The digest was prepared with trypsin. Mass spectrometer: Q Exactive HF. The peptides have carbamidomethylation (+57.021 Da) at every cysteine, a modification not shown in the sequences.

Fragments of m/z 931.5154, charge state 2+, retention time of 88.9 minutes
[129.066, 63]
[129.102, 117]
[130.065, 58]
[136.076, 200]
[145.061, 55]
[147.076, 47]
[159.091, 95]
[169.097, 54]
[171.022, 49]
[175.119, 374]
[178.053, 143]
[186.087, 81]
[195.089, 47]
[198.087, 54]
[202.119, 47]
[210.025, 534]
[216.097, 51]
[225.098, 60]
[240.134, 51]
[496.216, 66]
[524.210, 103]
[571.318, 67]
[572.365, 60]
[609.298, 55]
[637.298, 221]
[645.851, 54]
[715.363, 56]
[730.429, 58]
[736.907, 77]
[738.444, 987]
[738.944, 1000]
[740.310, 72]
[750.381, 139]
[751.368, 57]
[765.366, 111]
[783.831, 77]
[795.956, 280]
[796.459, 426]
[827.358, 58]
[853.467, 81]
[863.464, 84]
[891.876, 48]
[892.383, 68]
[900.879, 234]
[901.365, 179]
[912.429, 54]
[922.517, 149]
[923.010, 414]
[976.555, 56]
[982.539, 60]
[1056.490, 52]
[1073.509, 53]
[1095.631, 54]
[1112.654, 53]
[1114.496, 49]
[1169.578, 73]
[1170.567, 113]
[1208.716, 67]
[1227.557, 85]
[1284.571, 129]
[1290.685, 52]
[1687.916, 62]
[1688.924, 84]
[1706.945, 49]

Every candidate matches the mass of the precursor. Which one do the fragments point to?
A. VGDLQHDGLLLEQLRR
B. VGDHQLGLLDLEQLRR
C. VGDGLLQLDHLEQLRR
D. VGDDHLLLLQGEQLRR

VGDDHLLLLQGEQLRR, candidate D. b and y ion matches: 8 for A, 7 for B, 8 for C and 14 for D.

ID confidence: confident
Ions assigned: 738.944: y12²⁺ iso1 | 738.444: y12²⁺ | 796.459: y13²⁺ iso1 | 923.010: precursor-NH3²⁺ | 175.119: y1 | 795.956: y13²⁺ | 637.298: b6 | 922.517: precursor-H2O²⁺ | 750.381: b7 | 129.102: a2 | 524.210: b5 | 863.464: b8 | 1688.924: y14-NH3 | 853.467: y14²⁺ | 186.087: QG internal | 1208.716: y10-NH3 | 496.216: a5 | 1687.916: b15 | 982.539: y8-NH3 | 572.365: y4 | 976.555: b9 | 609.298: a6 | 645.851: b12²⁺ | 1095.631: y9-NH3 | 1112.654: y9 | 1290.685: b12